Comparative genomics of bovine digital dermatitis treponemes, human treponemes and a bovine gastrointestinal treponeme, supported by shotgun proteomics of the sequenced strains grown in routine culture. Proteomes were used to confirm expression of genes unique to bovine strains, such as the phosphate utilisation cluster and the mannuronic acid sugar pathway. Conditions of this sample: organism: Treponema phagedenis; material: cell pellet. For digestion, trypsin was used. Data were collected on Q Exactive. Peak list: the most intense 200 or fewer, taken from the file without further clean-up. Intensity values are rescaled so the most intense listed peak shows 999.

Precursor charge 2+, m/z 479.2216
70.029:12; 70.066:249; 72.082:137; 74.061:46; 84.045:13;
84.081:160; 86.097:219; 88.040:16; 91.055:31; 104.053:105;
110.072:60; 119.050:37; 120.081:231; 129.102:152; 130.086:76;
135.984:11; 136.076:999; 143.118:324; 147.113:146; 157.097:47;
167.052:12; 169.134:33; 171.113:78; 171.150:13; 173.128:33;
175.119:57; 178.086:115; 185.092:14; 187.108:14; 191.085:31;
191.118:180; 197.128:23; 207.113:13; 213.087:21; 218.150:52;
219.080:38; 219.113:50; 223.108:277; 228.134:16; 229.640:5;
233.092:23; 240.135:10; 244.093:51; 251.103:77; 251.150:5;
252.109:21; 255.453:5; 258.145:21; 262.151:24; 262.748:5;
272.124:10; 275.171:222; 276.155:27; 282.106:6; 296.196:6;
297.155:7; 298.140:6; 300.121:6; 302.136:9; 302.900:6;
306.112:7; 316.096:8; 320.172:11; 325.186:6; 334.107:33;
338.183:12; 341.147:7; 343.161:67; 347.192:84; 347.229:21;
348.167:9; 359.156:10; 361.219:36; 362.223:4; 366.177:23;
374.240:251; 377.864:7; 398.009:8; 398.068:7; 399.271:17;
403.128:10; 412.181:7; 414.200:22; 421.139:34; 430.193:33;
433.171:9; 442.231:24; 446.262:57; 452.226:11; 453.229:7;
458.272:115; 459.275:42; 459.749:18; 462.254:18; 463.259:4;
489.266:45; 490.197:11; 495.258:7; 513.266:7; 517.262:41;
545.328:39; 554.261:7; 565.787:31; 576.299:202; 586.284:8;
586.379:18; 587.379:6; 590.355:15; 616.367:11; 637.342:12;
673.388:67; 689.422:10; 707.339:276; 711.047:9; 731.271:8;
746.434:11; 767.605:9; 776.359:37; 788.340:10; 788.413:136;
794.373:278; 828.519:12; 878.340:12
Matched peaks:
| m/z | ion |
|---|---|
| 72.08 | Imm-V |
| 84.08 | Imm-K-NH3 |
| 88.04 | Imm-D |
| 104.05 | Imm-M |
| 129.10 | y1-H2O |
| 130.09 | y1-NH3 |
| 136.08 | Imm-Y |
| 147.11 | y1 |
| 157.10 | int(VG) |
| 191.09 | int(SM-CO) |
| 218.15 | y2 |
| 219.08 | int(SM) |
| 223.11 | a2 |
| 228.13 | int(VGA) |
| 233.09 | b2-H2O |
| 251.10 | b2 |
| 252.11 | b2 13C |
| 258.15 | y3-NH3 |
| 272.12 | int(DVG) |
| 275.17 | y3 |
| 302.14 | int(SDV) |
| 306.11 | int(SMS) |
| 316.10 | int(MSD-H2O) |
| 334.11 | int(MSD) |
| 343.16 | int(DVGA) |
| 359.16 | int(SDVG) |
| 374.24 | y4 |
| 421.14 | int(SMSD) |
| 489.27 | y5 |
| 576.30 | y6 |
| 707.34 | y7 |
| 776.36 | y8-H2O |
| 794.37 | y8 |
Proposed sequence: YSMSDVGAK (99%)
Molecular formula: C40H64N10O15S
Calculated monoisotopic mass: 956.4273 Da
Precursor mass error: +1.4 ppm
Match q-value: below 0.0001
Source protein: ABC transporter ATP-binding protein (FUT82_14275, A0A0B7GXR8)
Measured neutral mass: 956.429 Da